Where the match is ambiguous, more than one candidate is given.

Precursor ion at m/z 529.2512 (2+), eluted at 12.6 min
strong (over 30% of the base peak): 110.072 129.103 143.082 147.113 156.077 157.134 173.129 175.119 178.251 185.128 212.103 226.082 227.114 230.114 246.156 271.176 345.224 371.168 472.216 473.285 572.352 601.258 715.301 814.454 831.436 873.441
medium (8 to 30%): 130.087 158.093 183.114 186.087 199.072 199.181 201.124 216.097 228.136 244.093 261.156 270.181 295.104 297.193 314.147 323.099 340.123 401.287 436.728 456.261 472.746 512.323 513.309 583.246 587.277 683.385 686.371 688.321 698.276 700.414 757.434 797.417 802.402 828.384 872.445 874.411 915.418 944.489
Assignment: AASLNETGSAH
Est. probability: 0.99
Modified residues: none | Formula: C42H68N14O18 | Bonds covered: 9 of 10 | Order not fixed by the main ion series: none
Annotation: 715.30 is y7, 156.08 is y1, 472.22 is y5, 230.11 is b3, 143.08 is b2, 371.17 is y4, 212.10 is b3-H2O, 110.07 is imm H, 601.26 is y6, 227.11 is y2, 915.42 is y9, 698.28 is y7-NH3, 583.25 is y6-H2O, 828.38 is y8, 314.15 is y3, 216.10 is int(GSA)

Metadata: Taxonomy: Moorella thermoacetica ATCC 39073. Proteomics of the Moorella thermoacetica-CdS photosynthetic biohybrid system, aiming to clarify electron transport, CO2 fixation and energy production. Experimental condition: strain: ATCC 39073. Digestion of the proteins employed trypsin. Precursors were fragmented using HCD; instrument: Orbitrap Fusion Lumos.